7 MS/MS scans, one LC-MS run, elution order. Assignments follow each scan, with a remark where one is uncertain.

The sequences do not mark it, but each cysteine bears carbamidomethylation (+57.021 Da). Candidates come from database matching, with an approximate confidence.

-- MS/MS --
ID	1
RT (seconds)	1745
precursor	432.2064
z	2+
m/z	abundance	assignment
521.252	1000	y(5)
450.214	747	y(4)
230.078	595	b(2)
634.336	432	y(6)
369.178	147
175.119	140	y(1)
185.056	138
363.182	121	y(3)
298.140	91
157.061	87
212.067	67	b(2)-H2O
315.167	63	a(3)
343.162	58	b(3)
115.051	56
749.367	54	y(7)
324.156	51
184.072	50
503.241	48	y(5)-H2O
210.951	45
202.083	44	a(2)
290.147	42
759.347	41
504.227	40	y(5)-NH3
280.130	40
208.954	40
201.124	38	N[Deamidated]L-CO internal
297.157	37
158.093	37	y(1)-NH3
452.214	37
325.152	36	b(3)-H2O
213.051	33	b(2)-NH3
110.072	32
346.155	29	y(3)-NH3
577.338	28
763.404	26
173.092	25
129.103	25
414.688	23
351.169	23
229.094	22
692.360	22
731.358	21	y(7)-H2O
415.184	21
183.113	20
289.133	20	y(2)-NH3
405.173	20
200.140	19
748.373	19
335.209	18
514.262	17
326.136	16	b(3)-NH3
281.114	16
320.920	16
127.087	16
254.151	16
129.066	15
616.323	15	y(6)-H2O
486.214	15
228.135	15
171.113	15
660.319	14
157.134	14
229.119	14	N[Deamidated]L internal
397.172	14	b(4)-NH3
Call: NN[Deamidated]LASGMR
ID confidence: 0.80
Alternative assignments: N[Deamidated]NLASGMR (prob. 0.20)
The peaks do not settle the modification site.
Protein match: Gametocyte-specific factor 1 (GTSF1, Q8WW33) | Taxon: Homo sapiens

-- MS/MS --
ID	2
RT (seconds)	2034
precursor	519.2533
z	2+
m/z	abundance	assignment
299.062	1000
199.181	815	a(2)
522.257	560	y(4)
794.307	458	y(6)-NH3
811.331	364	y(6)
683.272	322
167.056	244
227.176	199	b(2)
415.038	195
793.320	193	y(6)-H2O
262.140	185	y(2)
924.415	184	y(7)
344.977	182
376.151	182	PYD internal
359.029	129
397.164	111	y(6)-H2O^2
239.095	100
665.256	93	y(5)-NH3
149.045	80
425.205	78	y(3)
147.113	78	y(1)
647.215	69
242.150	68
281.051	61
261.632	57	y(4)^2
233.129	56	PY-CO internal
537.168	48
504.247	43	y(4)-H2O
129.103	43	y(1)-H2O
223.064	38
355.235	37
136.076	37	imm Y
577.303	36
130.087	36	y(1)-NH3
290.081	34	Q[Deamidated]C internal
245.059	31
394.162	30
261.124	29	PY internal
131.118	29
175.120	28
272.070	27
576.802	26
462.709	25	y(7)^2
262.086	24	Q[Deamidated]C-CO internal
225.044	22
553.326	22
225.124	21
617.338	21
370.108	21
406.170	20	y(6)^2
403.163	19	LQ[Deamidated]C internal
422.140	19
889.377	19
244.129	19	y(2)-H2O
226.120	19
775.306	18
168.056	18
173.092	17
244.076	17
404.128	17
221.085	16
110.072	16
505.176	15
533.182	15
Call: LLQ[Deamidated]CPYDK
ID confidence: 0.99
Alternative assignments: none found
Molecular formula: C46H72N10O15S | Precursor mass error: +2.0 ppm | Protein match: Gametocyte-specific factor 1 (GTSF1, Q8WW33) | Taxon: Homo sapiens

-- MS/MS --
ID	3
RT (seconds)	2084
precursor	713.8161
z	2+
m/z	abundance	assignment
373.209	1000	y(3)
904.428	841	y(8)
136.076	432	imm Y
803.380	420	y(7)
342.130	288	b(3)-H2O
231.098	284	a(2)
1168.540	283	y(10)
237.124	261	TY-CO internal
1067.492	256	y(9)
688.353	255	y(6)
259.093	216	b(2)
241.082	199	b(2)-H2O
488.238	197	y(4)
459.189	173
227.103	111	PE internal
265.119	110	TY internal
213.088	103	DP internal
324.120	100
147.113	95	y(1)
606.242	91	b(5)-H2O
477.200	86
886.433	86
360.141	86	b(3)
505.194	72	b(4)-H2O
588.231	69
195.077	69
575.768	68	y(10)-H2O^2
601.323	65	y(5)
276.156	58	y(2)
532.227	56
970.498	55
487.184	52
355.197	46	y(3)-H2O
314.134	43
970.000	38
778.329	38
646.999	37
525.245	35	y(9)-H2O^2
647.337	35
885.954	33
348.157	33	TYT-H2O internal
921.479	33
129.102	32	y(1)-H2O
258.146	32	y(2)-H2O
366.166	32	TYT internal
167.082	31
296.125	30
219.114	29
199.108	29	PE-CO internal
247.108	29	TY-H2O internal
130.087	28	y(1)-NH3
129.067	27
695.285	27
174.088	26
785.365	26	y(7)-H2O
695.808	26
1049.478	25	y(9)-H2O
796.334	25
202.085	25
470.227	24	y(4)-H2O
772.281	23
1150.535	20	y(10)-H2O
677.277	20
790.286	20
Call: EETYTDSLDPEK
ID confidence: 0.99
Alternative assignments: none found
Molecular formula: C60H91N13O27 | Precursor mass error: +2.0 ppm | Protein match: Gametocyte-specific factor 1 (GTSF1, Q8WW33) | Taxon: Homo sapiens

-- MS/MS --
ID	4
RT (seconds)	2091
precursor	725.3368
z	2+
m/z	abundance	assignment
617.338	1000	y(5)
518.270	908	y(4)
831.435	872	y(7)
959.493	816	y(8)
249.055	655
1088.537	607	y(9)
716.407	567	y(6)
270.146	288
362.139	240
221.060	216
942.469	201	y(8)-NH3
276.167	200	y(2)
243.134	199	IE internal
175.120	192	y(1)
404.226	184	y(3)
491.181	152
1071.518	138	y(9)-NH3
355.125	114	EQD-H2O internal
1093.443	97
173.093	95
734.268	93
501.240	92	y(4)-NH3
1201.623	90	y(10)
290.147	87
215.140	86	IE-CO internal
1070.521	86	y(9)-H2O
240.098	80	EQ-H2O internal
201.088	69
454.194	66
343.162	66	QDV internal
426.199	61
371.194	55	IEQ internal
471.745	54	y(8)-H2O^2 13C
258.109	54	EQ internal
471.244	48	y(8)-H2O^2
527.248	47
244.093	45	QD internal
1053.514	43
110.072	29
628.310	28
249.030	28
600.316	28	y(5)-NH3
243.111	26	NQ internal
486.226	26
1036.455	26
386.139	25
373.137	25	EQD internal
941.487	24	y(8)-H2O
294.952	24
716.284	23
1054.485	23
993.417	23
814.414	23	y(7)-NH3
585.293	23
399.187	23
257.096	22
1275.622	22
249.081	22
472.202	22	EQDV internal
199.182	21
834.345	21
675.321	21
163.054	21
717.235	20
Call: SCIEQDVVNQTR with an M+1 precursor
ID confidence: 0.90
Alternative assignments: none found
Molecular formula: C57H97N19O23S | Protein match: Gametocyte-specific factor 1 (GTSF1, Q8WW33) | Taxon: Homo sapiens

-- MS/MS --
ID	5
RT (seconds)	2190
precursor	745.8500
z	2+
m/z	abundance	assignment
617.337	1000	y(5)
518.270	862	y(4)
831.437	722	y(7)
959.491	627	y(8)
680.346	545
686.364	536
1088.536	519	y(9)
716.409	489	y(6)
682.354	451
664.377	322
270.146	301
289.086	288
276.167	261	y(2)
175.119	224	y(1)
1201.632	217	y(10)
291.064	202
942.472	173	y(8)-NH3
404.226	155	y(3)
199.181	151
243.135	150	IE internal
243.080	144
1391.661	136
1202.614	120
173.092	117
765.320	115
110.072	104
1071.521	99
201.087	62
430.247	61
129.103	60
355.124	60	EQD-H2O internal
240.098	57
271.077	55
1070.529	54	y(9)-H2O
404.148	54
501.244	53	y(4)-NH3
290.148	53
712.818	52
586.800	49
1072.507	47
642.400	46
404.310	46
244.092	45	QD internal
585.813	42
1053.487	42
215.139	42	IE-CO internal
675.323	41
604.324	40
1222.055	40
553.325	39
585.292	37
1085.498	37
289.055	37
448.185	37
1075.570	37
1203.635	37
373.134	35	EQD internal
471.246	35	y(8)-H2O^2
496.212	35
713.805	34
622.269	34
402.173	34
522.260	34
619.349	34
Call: [Acetyl]-SCIEQDVVNQTR
ID confidence: 0.99
Alternative assignments: none found
Molecular formula: C59H99N19O24S | Precursor mass error: +1.6 ppm | Protein match: Gametocyte-specific factor 1 (GTSF1, Q8WW33) | Taxon: Homo sapiens

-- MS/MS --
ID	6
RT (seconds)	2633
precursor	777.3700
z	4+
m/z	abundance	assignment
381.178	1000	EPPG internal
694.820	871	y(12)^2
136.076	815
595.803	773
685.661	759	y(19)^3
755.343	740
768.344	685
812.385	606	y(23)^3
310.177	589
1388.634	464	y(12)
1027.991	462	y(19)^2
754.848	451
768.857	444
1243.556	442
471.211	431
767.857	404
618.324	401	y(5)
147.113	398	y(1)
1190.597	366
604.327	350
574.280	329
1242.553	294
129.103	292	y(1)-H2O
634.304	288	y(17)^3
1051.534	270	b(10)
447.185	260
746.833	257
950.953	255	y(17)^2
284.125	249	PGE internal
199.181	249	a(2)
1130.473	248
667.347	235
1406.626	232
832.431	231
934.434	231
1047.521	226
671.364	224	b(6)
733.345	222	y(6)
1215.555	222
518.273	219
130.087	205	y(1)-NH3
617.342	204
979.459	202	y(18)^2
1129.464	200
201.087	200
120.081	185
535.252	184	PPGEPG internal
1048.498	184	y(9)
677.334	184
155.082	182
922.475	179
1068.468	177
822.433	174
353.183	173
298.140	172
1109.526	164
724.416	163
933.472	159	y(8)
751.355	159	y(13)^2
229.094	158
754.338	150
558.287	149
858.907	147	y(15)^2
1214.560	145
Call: LLDSLEPPGEPGPSTNIPENDTVDGREEK with an M+1 precursor
ID confidence: 0.90
Alternative assignments: none found
Molecular formula: C131H209N35O52 | Protein match: Protein TFG (TFG, Q92734) | Taxon: Homo sapiens

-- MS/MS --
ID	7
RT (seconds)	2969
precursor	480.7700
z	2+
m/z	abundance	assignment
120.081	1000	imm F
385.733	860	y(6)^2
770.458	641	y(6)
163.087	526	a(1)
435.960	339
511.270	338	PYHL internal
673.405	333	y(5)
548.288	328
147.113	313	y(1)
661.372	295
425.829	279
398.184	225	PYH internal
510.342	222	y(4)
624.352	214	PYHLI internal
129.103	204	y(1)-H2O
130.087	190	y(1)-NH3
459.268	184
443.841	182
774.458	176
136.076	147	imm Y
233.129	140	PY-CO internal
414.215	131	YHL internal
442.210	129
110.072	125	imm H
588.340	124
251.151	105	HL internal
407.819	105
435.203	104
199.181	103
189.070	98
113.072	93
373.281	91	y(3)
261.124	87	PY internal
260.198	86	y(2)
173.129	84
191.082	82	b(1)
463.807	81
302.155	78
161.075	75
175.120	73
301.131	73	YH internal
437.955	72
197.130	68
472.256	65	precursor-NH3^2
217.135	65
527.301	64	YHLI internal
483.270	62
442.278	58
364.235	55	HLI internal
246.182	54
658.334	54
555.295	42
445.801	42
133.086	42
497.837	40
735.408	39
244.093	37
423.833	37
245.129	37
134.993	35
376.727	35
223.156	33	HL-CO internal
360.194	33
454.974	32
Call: [Carbamyl]-FPYHLIK
ID confidence: 0.99
Alternative assignments: none found
Molecular formula: C48H69N11O10 | Precursor mass error: +2.7 ppm | Protein match: Gametocyte-specific factor 1 (GTSF1, Q8WW33) | Taxon: Homo sapiens

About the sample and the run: Species sampled: Homo sapiens. Digestion: trypsin. Fragmentation: HCD.